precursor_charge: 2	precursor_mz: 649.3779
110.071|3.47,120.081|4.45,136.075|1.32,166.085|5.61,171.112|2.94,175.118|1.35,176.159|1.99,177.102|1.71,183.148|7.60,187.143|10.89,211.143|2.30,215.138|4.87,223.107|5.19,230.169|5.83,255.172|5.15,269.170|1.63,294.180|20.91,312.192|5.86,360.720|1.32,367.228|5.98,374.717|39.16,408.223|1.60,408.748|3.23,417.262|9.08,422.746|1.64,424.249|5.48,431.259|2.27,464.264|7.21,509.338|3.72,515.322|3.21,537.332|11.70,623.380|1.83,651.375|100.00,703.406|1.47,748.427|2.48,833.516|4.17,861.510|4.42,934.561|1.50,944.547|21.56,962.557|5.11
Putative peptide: (tmt)-HGINPLTIGF (high)
Formula: C58[13C]4H97N14[15N]O15
Calculated mass: 1296.7393 Da
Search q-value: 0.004
Protein match: Uncharacterized protein (NEMVEDRAFT_v1g243450, A7S7W7)
Species: Nematostella vectensis
Measured neutral mass: 1296.741 Da
Explained peaks: 110.071 Imm-H, 120.081 Imm-F, 166.085 y1+, 171.112 internal GI, 183.148 internal PL-CO, 187.143 internal LT-CO, 211.143 internal PL, 215.138 internal LT, 223.107 y2+, 230.169 intact tag, 294.180 internal PLT-H2O, 312.192 internal PLT, 367.228 b1+, 374.717 b5++, 422.746 b6-NH3++, 424.249 b2+, 431.259 b6++, 509.338 a3+, 537.332 b3+, 623.380 a4+, 651.375 b4+, 748.427 b5+, 833.516 a6+, 861.510 b6+, 934.561 a7+, 944.547 b7-H2O+, 962.557 b7+

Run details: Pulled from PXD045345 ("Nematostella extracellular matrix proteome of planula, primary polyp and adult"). Organism of origin: Nematostella vectensis. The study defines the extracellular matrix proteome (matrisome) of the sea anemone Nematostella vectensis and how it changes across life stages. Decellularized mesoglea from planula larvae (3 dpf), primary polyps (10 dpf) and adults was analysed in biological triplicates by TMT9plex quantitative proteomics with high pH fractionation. Sample conditions: material: decellularized mesoglea (extracellular matrix). Digestion enzyme: trypsin. Tandem mass spectra were obtained on Q Exactive.